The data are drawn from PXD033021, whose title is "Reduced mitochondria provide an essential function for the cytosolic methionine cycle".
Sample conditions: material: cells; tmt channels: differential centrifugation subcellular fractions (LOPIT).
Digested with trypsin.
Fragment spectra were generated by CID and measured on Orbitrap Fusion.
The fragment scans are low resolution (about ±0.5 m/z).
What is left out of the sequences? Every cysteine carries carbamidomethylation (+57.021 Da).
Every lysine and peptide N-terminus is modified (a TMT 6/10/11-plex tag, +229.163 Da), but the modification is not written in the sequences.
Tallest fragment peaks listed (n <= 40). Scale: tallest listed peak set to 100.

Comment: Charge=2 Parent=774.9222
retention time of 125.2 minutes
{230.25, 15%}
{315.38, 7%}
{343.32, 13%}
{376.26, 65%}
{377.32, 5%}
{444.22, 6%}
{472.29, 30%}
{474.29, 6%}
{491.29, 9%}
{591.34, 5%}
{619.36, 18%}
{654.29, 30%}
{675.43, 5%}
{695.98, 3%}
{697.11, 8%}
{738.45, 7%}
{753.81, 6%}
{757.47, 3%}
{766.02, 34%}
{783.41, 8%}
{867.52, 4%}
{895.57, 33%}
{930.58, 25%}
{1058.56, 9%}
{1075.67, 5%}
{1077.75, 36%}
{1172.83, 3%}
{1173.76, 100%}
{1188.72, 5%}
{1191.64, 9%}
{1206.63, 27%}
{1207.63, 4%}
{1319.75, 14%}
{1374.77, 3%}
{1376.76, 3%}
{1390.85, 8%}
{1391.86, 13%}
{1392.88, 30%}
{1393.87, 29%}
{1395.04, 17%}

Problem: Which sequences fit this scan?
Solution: LEFFEYDK (very high, 99%)

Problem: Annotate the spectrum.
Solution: 376.26 y1, 491.29 y2, 654.29 y3, 783.41 y4, 930.58 y5, 1077.75 y6, 1206.63 y7, 343.32 b1, 472.29 b2, 619.36 b3, 895.57 b5, 1058.56 b6, 1173.76 b7, 474.29 y2-NH3, 1188.72 y7-H2O, 315.38 a1, 444.22 a2, 591.34 a3, 738.45 a4, 867.52 a5, 766.02 precursor-H2O^2+, 377.32 y1 isotope, 1207.63 y7 isotope